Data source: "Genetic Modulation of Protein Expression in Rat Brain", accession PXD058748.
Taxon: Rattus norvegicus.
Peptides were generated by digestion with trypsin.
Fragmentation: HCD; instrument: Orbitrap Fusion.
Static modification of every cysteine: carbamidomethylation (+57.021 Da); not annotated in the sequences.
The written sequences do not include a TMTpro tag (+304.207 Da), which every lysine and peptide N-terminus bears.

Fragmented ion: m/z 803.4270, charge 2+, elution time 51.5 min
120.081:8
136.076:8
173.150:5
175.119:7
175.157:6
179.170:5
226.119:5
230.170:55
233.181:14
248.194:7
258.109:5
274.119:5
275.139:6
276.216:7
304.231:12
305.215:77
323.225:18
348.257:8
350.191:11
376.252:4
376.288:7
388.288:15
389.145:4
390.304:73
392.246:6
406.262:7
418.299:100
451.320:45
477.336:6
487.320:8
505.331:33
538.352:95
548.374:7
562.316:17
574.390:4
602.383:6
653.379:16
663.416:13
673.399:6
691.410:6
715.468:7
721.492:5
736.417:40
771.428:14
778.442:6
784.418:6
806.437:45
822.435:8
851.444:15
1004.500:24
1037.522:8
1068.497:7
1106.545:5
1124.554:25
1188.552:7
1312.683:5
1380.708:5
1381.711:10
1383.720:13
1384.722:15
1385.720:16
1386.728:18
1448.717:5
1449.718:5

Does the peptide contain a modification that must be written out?
Yes, as follows: oxidation on M5.

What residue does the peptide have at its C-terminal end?
Lysine [K].

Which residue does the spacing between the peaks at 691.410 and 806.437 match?
The gap is 115.027, which matches aspartate (D), residue mass 115.027.

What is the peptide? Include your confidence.
ISWDM[+15.9949]DSK
How sure: confident

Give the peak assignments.
- 274.12: internal-SW
- 305.22: tag ion
- 389.15: internal-SWD
- 390.30: a1
- 418.30: b1
- 451.32: y1
- 477.34: a2
- 487.32: b2-H2O
- 505.33: b2
- 538.35: y2
- 653.38: y3
- 663.42: a3
- 673.40: b3-H2O
- 691.41: b3
- 736.42: y4-CH4SO
- 771.43: precursor-CH4SO^2+
- 778.44: a4
- 806.44: b4
- 851.44: y5-CH4SO
- 1004.50: b6-CH4SO
- 1037.52: y6-CH4SO
- 1068.50: b6
- 1124.55: y7-CH4SO
- 1188.55: y7

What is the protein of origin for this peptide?
Phytanoyl-CoA hydroxylase-interacting protein-like (Phyhipl, Q6AYN4), residues 67 to 74; number of other genes with the same peptide: 1.

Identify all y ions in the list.
y1, y2, y3 and y7.

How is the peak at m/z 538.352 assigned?
mz=538.352; ion=y2; description=the last 2 residues (SK), charge 1+